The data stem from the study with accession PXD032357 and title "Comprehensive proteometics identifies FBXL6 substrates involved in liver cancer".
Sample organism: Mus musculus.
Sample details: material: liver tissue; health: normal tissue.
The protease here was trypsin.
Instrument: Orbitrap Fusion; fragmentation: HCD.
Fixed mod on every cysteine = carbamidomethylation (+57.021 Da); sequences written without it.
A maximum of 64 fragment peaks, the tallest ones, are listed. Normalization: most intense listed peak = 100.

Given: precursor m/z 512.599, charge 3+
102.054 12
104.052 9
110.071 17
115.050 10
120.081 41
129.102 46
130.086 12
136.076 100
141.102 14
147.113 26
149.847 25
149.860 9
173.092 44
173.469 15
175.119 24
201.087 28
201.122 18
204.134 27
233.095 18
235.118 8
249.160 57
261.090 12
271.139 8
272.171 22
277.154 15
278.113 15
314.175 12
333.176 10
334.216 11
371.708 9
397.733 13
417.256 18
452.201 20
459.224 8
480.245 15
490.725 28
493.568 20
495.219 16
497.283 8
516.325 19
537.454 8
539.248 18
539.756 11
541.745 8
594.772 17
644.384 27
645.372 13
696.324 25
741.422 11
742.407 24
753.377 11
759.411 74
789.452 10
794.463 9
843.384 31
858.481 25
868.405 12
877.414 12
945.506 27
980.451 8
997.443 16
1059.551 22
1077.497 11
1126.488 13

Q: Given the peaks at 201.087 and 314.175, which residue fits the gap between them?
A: The gap amounts to 113.088; the matching residue is leucine or isoleucine (L/I) at residue mass 113.084.

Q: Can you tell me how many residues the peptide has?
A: 12 residues in total.

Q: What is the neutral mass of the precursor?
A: Computed: 1534.775 Da. Method: (m/z − 1.00728) × 3.

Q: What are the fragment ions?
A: [(102.05, "imm. E"), (136.08, "imm. Y"), (173.09, "a2"), (175.12, "y1"), (201.09, "b2"), (314.18, "b3"), (417.26, "y2"), (459.22, "b4-H2O"), (516.33, "y3"), (644.38, "y4"), (759.41, "y5"), (858.48, "y6"), (945.51, "y7"), (1059.55, "y8")]

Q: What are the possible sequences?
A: AEIYNSVDQVK[+114.0429]R
Assignment confidence: secure

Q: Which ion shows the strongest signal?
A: m/z 136.076 is imm. Y: the immonium ion of tyrosine.